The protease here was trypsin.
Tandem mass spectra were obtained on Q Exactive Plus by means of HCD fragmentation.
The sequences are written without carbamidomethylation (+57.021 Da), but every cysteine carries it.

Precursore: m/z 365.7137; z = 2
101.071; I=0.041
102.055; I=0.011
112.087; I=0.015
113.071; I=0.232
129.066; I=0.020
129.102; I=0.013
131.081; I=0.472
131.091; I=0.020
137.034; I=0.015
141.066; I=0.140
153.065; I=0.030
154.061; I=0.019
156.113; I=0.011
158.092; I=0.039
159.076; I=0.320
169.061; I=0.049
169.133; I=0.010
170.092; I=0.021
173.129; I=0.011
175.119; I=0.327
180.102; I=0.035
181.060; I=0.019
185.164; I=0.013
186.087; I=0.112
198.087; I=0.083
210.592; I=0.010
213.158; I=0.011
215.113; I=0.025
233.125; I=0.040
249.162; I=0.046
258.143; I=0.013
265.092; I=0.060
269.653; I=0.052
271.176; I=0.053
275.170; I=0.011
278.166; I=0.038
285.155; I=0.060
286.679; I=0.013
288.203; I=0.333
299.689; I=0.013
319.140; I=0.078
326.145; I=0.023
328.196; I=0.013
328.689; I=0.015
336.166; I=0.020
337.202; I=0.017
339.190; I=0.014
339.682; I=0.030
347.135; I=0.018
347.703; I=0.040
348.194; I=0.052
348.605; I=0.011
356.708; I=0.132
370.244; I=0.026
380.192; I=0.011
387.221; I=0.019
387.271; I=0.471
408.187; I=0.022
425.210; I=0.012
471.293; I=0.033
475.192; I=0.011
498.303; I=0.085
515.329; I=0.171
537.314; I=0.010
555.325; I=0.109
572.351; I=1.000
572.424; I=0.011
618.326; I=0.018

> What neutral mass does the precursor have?
In daltons, 729.413, from (m/z − 1.00728) × 2.

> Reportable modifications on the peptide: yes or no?
No reportable modification.

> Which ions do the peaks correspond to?
y1 175.119, y2 288.203, y3 387.271, y4 515.329, y5 572.351, y5++ 286.679, y6++ 337.202, b2 159.076, y1-NH3 158.092, y2-NH3 271.176, y3-NH3 370.244, y4-NH3 498.303, y5-NH3 555.325, y5-NH3++ 278.166, y6-H2O++ 328.196, y6-NH3++ 328.689, b2-H2O 141.066, b3-H2O 198.087, b4-H2O 326.145, b5-H2O 425.210, a2 131.081, p-H2O++ 356.708, VI-CO internal 185.164, GQ internal 186.087, VI internal 213.158, GQV internal 285.155, Q immonium 101.071, R-NH3 immonium 112.087

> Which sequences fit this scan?
- GTGQVIR [0.99]

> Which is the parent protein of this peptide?
Ribosomal protein (Mp_1g07500, A0AAF6AMK8), residues 156 to 162 (shared; other genes: 1).